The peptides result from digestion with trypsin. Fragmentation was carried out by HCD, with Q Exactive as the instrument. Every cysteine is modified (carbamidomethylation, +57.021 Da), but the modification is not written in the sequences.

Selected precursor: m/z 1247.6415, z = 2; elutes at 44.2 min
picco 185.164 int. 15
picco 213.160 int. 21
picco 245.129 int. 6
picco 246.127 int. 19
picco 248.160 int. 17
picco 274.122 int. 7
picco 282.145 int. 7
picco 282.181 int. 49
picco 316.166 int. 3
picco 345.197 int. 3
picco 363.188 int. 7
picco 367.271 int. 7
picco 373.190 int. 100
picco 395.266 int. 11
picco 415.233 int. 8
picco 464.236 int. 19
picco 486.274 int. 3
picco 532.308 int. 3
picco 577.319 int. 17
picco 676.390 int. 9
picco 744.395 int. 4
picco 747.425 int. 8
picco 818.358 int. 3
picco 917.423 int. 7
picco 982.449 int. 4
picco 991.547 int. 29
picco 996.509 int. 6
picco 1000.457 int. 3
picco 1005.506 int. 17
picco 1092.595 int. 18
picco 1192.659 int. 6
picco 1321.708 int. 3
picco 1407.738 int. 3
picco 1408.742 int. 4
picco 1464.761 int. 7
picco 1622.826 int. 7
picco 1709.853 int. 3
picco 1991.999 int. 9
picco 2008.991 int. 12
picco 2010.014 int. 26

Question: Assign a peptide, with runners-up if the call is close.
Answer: LVCIPTTSGTGSEVTPFAVITDTK
Estimated confidence: 99%

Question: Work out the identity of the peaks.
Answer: y2 248.16, y3 363.19, y4 464.24, y5 577.32, y6 676.39, y7 747.43, y9 991.55, y10 1092.60, y13 1407.74, y14 1464.76, y16 1622.83, y17 1709.85, y20 2008.99, b2 213.16, b3 373.19, b4 486.27, a2 185.16, a3 345.20, internal PF 245.13, internal CI-CO 246.13, internal CI 274.12, internal PFA 316.17, internal PFAV 415.23, y13 13C 1408.74

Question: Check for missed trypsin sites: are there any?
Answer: Zero.

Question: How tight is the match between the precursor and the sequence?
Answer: Calculated m/z: 1247.6409; error: +0.5 ppm.

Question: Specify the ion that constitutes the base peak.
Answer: m/z: 373.190 | Ion: b3 | Description: the first 3 residues (LVC), charge 1+